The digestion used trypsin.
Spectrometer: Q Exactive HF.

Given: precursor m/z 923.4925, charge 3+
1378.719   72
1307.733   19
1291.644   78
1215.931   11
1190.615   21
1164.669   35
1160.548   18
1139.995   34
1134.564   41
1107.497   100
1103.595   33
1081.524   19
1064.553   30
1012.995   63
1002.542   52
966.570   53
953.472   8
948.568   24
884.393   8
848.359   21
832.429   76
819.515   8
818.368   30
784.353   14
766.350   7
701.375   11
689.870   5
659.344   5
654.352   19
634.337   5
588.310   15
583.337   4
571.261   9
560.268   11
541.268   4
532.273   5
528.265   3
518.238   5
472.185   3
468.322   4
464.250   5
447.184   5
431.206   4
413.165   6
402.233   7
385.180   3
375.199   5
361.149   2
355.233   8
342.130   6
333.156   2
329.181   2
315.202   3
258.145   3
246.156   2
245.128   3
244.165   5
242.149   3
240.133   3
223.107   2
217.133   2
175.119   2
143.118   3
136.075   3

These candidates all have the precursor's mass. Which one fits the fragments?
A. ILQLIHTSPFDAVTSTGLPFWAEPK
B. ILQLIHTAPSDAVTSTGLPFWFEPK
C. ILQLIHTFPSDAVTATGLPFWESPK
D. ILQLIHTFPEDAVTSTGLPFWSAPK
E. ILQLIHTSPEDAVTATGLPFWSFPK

Result: D, ILQLIHTFPEDAVTSTGLPFWSAPK. The b and y ions that match come to 4 for A, 4 for B, 5 for C, 16 for D and 4 for E.

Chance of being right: 99%
Ions assigned:
244.17 y2
315.20 y3
402.23 y4
588.31 y5
832.43 y7
1002.54 y9
1103.60 y10
1190.62 y11
1291.64 y12
355.23 b3
468.32 b4
819.52 b7
966.57 b8
654.35 b11(2+)
1378.72 b12
689.87 b12(2+)
464.25 y8-H2O(2+)
948.57 b8-H2O
217.13 FP-CO internal
242.15 LQ internal
245.13 FP internal
342.13 PED internal
413.17 PEDA internal
431.21 PFW internal
518.24 PFWS internal